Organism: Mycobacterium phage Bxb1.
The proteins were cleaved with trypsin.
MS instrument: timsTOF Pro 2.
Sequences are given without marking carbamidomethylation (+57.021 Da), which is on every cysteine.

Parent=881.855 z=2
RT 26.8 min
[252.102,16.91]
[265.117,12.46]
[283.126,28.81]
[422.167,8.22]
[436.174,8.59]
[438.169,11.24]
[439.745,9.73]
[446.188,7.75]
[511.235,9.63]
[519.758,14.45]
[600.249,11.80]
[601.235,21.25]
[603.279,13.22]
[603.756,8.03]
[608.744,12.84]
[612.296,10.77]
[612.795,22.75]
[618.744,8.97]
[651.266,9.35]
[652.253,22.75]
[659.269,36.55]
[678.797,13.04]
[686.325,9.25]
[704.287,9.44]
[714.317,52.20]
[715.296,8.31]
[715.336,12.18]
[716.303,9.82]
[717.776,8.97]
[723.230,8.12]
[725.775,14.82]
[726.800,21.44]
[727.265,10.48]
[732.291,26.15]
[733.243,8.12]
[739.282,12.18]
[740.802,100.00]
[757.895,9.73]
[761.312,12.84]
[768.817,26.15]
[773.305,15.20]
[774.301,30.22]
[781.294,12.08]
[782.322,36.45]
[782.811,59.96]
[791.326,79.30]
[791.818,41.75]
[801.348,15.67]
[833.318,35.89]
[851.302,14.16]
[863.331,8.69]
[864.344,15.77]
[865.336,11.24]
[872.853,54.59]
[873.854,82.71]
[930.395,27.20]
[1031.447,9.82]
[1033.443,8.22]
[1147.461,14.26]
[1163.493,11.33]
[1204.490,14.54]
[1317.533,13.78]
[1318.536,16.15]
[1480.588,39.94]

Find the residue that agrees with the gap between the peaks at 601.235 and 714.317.
Gap 113.082: leucine or isoleucine (L/I), residue mass 113.084.

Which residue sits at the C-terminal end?
Tyrosine, symbol Y.

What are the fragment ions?
  283.13 y2+
  446.19 y3+
  732.29 y6+
  833.32 y7+
  438.17 b4+
  601.24 b5+
  714.32 b6+
  801.35 b7+
  930.40 b8+
  1031.45 b9+
  1317.53 b12+
  659.27 b12++
  1480.59 b13+
  740.80 b13++
  791.33 b14++
  265.12 y2-H2O+
  782.32 b14-H2O++
  782.81 b14-NH3++
  686.33 a6+
  872.85 parent-H2O++
  1318.54 b12+ M+1

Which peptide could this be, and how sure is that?
NHEGYLSETDGNYTY - 0.99